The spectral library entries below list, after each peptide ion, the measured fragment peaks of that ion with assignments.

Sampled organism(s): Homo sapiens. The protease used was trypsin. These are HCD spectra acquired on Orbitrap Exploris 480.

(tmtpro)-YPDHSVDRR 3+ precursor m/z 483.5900
110.071 (100) "imm(H)"
112.051 (6)
112.087 (18) "imm(R-NH3)"
115.086 (6)
116.071 (6)
120.069 (6)
136.062 (29)
136.076 (15) "imm(Y)"
150.099 (9)
151.096 (7)
157.108 (6) "y1-H2O"
158.092 (11) "y1-NH3"
166.114 (26) "y2++"
175.119 (75) "y1"
207.643 (6)
213.087 (5) "internal PD"
225.098 (8) "internal HS"
230.154 (8)
230.170 (13)
271.187 (5)
285.167 (7)
285.669 (10)
286.164 (7)
305.214 (14) "cleaved tag"
313.209 (4) "y2-H2O"
314.193 (15) "y2-NH3"
331.220 (21) "y2"
346.184 (9)
350.146 (5) "internal PDH"
367.688 (5)
376.201 (10) "y6-H2O++"
376.691 (5) "y6-NH3++"
385.207 (31) "y6++"
409.211 (4) "b4++"
414.278 (6)
439.194 (6) "internal DHSV"
440.283 (9) "a1"
442.273 (15)
451.320 (9)
468.277 (30) "b1"
476.245 (5)
491.247 (11) "y8++"
572.314 (7)
580.363 (5)
595.294 (6)
613.304 (8)
614.340 (8) "y5-H2O"
615.318 (11) "y5-NH3"
632.347 (6) "y5"
647.321 (6)
651.272 (6) "internal PDHSVD"
680.357 (29) "b3"
709.374 (5)
751.395 (5) "y6-H2O"
752.383 (8) "y6-NH3"
807.370 (5)
809.413 (4)
810.430 (5)
811.399 (9)
812.393 (15)
813.395 (15)
825.387 (6)
921.453 (5)
964.461 (7) "y8-NH3"
Match probability: 99%

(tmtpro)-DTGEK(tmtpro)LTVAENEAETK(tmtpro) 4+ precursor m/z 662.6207
110.071 (33)
120.081 (29)
136.076 (13)
173.092 (14) "internal AE-CO"
175.119 (30)
194.648 (9)
201.087 (20) "internal AE"
216.098 (23) "internal EN-CO"
226.082 (19) "internal EN-H2O"
230.170 (43)
233.128 (14)
244.093 (24) "internal EN"
262.147 (14)
288.203 (12)
305.171 (12)
305.214 (33) "cleaved tag"
314.672 (18)
315.130 (10) "internal AEN"
376.251 (40)
387.271 (10)
388.288 (25)
420.241 (21) "b1"
445.930 (15)
451.320 (100) "y1"
451.934 (14)
459.289 (8)
477.299 (8)
491.279 (20)
516.315 (12)
521.289 (9) "b2"
523.287 (40)
533.323 (10)
552.368 (76) "y2"
564.404 (16)
569.829 (8)
570.331 (97) "b5++"
578.310 (17) "b3"
600.343 (9)
610.320 (13)
612.877 (11)
626.873 (48) "b6++"
628.338 (28)
629.431 (10)
634.373 (8)
644.373 (22)
655.383 (9)
668.392 (66) "b7-H2O++"
677.398 (62) "b7++"
681.410 (42) "y3"
707.353 (14) "b4"
712.934 (11)
717.927 (17) "b8-H2O++"
726.932 (37) "b8++"
747.411 (9)
752.448 (24) "y4"
762.450 (30) "b9++"
775.406 (12)
791.441 (37)
826.971 (20) "b10++"
902.474 (8)
919.500 (15)
1006.532 (30)
1134.591 (14)
1249.618 (12)
Match probability: 99%

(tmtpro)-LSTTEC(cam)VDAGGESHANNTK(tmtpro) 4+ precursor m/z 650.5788
110.071 (22) "imm(H)"
112.087 (6)
136.062 (9)
136.076 (16)
152.057 (7)
158.093 (7)
173.150 (7)
175.119 (36)
230.170 (42)
232.111 (7)
248.193 (4)
274.188 (19)
276.167 (15)
305.215 (25) "cleaved tag"
336.206 (9)
345.211 (6)
359.029 (7)
360.199 (13)
375.132 (4) "internal C(cam)VD"
388.289 (8)
390.304 (7) "a1"
418.298 (23) "b1"
434.254 (5)
451.320 (43) "y1"
494.776 (5) "y6++"
505.330 (9) "b2"
547.341 (9)
551.288 (8)
552.369 (6) "y2"
588.367 (9) "b3-H2O"
606.378 (13) "b3"
607.334 (7)
632.405 (17)
633.388 (39)
642.332 (5)
648.388 (11)
659.835 (6) "y10++"
680.382 (7)
689.416 (10) "b4-H2O"
707.427 (10) "b4"
736.903 (7)
752.868 (9) "y12++"
753.354 (11)
780.451 (9) "y4"
811.453 (7)
836.468 (20) "b5"
851.495 (9) "y5"
882.394 (7)
897.951 (5)
905.489 (15)
940.498 (7)
996.498 (8) "b6"
1070.521 (8)
1125.535 (7)
1126.540 (10)
1127.541 (18)
1142.559 (40)
1143.559 (56)
1143.787 (9)
1144.564 (100)
1144.725 (8)
1145.796 (14)
1147.631 (7)
1172.565 (6)
Match probability: 99%

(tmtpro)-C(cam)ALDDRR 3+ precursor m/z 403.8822
110.071 (18)
112.087 (22) "imm(R-NH3)"
113.071 (4)
115.086 (9)
116.016 (7)
116.071 (11)
118.062 (4)
119.065 (4)
120.069 (14)
136.589 (6)
150.092 (5)
150.099 (7)
151.096 (6)
157.108 (5) "y1-H2O"
158.092 (17) "y1-NH3"
166.113 (43) "y2++"
175.119 (100) "y1"
200.139 (10)
201.123 (5)
215.113 (5) "y3-NH3++"
223.627 (37) "y3++"
230.170 (9)
236.150 (4)
248.194 (3)
255.109 (5)
271.176 (6)
271.188 (4)
272.172 (4)
288.203 (52)
290.146 (11)
303.642 (5)
305.214 (21) "cleaved tag"
312.177 (4)
313.209 (4) "y2-H2O"
314.193 (14) "y2-NH3"
322.241 (9)
331.220 (10) "y2"
374.235 (4)
376.287 (10)
386.216 (3)
388.287 (4)
392.246 (3)
418.298 (5)
429.220 (7) "y3-NH3"
447.288 (3)
451.319 (15)
465.245 (15) "b1"
519.275 (14)
521.289 (10)
527.260 (5)
527.760 (8)
528.262 (9)
536.281 (8) "b2"
544.247 (8) "y4-NH3"
564.403 (4)
636.340 (4)
650.377 (5)
651.357 (16)
653.367 (23)
657.330 (5) "y5-NH3"
728.368 (10) "y6-NH3"
764.391 (4) "b4"
775.313 (5)
888.401 (4)
Match probability: 98%